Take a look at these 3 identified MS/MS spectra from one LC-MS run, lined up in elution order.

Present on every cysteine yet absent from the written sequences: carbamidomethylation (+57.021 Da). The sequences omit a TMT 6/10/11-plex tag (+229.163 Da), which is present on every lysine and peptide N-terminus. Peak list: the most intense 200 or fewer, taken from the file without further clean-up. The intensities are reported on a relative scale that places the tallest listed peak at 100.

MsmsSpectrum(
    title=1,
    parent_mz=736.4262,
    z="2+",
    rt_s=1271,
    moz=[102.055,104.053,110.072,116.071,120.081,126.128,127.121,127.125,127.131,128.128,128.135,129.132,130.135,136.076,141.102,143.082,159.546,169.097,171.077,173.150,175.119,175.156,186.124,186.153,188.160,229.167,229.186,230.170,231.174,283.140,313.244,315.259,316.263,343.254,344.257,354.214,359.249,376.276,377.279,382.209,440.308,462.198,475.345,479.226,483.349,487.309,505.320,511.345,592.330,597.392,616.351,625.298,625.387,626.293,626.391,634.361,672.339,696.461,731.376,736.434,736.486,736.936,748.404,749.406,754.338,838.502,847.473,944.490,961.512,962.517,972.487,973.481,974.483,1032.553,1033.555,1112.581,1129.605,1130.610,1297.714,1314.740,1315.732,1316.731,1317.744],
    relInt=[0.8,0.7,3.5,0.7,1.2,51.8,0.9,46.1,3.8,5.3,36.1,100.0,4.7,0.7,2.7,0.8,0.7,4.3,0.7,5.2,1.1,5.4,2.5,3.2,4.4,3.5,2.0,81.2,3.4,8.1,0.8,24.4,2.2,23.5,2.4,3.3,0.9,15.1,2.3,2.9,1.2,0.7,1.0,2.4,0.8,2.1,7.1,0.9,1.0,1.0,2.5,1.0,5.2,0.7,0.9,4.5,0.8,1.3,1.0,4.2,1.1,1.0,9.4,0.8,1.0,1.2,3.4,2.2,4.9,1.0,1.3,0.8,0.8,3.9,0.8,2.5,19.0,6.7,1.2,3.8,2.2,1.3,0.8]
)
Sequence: LPANVNEEK
How sure: 0.99
Calculated mass: 1470.8448 Da | From protein: Tudor domain-containing protein 1 (tdrd1, Q58EK5) | Residues: 1064-1072 | Taxon: Danio rerio | Observed mass: 1470.838 Da
Ions assigned: 102.055 (imm E) | 126.128 (tag reporter) | 127.121 (tag reporter) | 127.125 (tag reporter) | 127.131 (tag reporter) | 128.128 (tag reporter) | 128.135 (tag reporter) | 129.132 (tag reporter) | 130.135 (tag reporter) | 141.102 (internal PA-CO) | 169.097 (internal PA) | 230.170 (intact tag) | 231.174 (intact tag M+1) | 283.140 (internal PAN) | 315.259 (a1) | 316.263 (a1 M+1) | 343.254 (b1) | 344.257 (b1 M+1) | 359.249 (y1-NH3) | 376.276 (y1) | 377.279 (y1 M+1) | 382.209 (internal PANV) | 440.308 (b2) | 483.349 (a3) | 487.309 (y2-H2O) | 505.320 (y2) | 511.345 (b3) | 597.392 (a4) | 616.351 (y3-H2O) | 625.298 (internal PANVNE) | 625.387 (b4) | 626.391 (b4 M+1) | 634.361 (y3) | 731.376 (y4-NH3) | 736.434 (p^2+) | 736.936 (p^2+ M+1) | 748.404 (y4) | 749.406 (y4 M+1) | 838.502 (b6) | 847.473 (y5) | 944.490 (y6-NH3) | 961.512 (y6) | 962.517 (y6 M+1) | 1032.553 (y7) | 1033.555 (y7 M+1) | 1112.581 (y8-NH3) | 1129.605 (y8) | 1130.610 (y8 M+1)

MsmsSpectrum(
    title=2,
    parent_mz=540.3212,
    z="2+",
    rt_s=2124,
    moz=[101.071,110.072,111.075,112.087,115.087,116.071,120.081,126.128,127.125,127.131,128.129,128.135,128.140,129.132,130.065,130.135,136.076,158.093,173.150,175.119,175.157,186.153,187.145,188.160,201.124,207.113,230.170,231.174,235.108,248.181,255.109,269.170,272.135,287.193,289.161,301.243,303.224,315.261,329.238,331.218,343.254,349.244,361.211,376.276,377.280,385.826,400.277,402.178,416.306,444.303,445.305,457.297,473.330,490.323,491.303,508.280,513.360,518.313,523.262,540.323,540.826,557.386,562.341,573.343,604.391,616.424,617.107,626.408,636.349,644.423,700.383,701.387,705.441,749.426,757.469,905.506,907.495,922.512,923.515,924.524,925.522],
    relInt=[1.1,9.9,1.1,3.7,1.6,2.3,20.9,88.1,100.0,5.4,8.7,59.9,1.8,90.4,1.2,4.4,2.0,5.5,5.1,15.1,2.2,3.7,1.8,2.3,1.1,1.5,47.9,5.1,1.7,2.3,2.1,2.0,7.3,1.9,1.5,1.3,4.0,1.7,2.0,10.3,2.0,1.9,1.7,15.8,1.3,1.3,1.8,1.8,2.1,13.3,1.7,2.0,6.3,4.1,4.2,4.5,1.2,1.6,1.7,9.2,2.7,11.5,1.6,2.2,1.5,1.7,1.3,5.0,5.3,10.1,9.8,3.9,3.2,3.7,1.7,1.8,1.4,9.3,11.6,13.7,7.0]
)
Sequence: TILSFNR
How sure: 0.95
Calculated mass: 1078.6338 Da | Observed mass: 1078.628 Da
Ions assigned: 112.087 (imm R-NH3) | 120.081 (imm F) | 126.128 (tag reporter) | 127.125 (tag reporter) | 127.131 (tag reporter) | 128.129 (tag reporter) | 128.135 (tag reporter) | 128.140 (tag reporter) | 129.132 (tag reporter) | 130.135 (tag reporter) | 158.093 (y1-NH3) | 175.119 (y1) | 230.170 (intact tag) | 231.174 (intact tag M+1) | 272.135 (y2-NH3) | 289.161 (y2) | 303.224 (a1) | 331.218 (b1) | 416.306 (a2) | 444.303 (b2) | 445.305 (b2 M+1) | 523.262 (y4) | 540.323 (p^2+) | 540.826 (p^2+ M+1) | 557.386 (b3) | 616.424 (a4) | 626.408 (b4-H2O) | 636.349 (y5) | 644.423 (b4) | 749.426 (y6)

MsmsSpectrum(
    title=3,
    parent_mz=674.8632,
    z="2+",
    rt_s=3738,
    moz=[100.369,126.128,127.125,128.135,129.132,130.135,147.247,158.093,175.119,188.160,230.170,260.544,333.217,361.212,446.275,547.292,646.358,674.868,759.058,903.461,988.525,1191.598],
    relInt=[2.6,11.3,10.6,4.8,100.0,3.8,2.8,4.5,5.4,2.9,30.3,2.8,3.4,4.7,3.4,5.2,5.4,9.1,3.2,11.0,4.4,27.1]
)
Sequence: MWVQEITGR
How sure: 0.99
Calculated mass: 1347.7172 Da | From protein: Calponin 1, basic, smooth muscle, a isoform X1 (cnn1a, A0AC58JCE3) | Residues: 97-105 | Taxon: Danio rerio | Observed mass: 1347.712 Da
Ions assigned: 126.128 (tag reporter) | 127.125 (tag reporter) | 128.135 (tag reporter) | 129.132 (tag reporter) | 130.135 (tag reporter) | 158.093 (y1-NH3) | 175.119 (y1) | 230.170 (intact tag) | 333.217 (a1) | 361.212 (b1) | 446.275 (y4) | 547.292 (b2) | 646.358 (b3) | 674.868 (p^2+) | 903.461 (b5) | 988.525 (y8)

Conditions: Sample from Danio rerio. Enzyme: trypsin. Mass spectrometer used: Q Exactive.